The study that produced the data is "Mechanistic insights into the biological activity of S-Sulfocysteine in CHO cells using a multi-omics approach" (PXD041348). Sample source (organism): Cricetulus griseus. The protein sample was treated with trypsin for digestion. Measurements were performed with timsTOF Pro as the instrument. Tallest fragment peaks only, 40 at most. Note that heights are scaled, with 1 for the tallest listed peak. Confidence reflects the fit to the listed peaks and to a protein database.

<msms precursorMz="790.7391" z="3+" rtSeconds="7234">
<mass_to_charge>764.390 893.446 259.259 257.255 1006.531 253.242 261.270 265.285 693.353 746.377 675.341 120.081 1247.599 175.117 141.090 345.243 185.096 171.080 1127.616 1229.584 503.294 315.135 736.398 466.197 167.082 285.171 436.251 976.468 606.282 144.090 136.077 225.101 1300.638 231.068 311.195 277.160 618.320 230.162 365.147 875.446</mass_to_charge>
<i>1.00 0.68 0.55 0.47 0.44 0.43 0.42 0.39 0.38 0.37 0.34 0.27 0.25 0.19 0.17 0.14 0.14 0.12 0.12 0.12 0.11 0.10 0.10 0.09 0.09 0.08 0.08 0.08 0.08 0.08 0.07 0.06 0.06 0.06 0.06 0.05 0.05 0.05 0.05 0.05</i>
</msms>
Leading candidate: (tmtpro)-MQEAPDSTTVIFAGDTNLR (very strong, 99%)
Mods: a TMTpro tag on the N-terminus; Calculated mass: 2369.1858 Da; Bond coverage: 11 of 18; Precursor neutral mass: 2369.195 Da; Order taken from the database: Q2-E3, P5-D6, S7-V10, T16-L18
Fragment matches: b4 at 764.390, y8 at 893.446, y9 at 1006.531, b3 at 693.353, y7 at 746.377, y6 at 675.341, imm. F at 120.081, b9-H2O at 1247.599, y1 at 175.117, y4 at 503.294, a4 at 736.398, b1 at 436.251, b6 at 976.468, y5 at 618.320, y8-H2O at 875.446